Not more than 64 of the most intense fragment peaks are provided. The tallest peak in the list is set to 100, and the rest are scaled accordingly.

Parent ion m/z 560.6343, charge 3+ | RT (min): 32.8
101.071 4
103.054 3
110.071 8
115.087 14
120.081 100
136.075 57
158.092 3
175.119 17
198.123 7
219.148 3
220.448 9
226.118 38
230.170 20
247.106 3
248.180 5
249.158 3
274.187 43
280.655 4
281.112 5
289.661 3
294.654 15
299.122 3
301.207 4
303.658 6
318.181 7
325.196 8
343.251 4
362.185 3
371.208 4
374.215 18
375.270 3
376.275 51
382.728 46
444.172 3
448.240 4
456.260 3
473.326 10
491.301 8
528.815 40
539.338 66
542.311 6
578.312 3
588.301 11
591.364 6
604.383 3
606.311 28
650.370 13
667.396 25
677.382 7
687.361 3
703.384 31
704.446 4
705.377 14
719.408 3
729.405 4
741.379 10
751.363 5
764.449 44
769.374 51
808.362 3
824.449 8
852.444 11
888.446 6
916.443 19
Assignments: 101.071: Imm-Q, 120.081: Imm-F, 136.075: Imm-Y, 198.123: int PQ-CO, 226.118: int PQ, 230.170: intact tag, 301.207: b1, 374.215: y4-NH3 2+, 376.275: y1, 382.728: y4 2+, 448.240: b2, 456.260: y5 2+, 539.338: y2, 542.311: b4-CH4SO, 578.312: a4, 588.301: b4-H2O, 606.311: b4, 650.370: y3-NH3, 667.396: y3, 705.377: b5-CH4SO, 741.379: a5, 751.363: b5-H2O, 764.449: y4, 769.374: b5, 852.444: b6-CH4SO, 888.446: a6, 916.443: b6
Assignment: [+229.1629]-AM[+15.9949]GTYFPQYK[+229.1629]
Certainty: 99%
Also possible: none
Formula: C73[13C]8H120N14[15N]2O20S | Monoisotopic mass: 1678.8795 Da | Precursor mass error: +1.0 ppm | Matched intensity: 68% | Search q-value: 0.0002 | Protein match: FprA family A-type flavoprotein (DQK91_13865, A0A6P1ZEH7) | Taxon: Oceanidesulfovibrio marinus | Neutral mass: 1678.881 Da | Stretches of unproven order: G3-T4

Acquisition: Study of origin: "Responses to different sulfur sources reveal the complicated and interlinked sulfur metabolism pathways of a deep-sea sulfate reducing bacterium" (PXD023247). Derived from Oceanidesulfovibrio marinus. The sample: run type: fraction series; strain: CS1; material: cells. Proteins were subjected to digestion with trypsin. The peptide ions were fragmented by HCD; the mass spectrometer was Q Exactive Plus.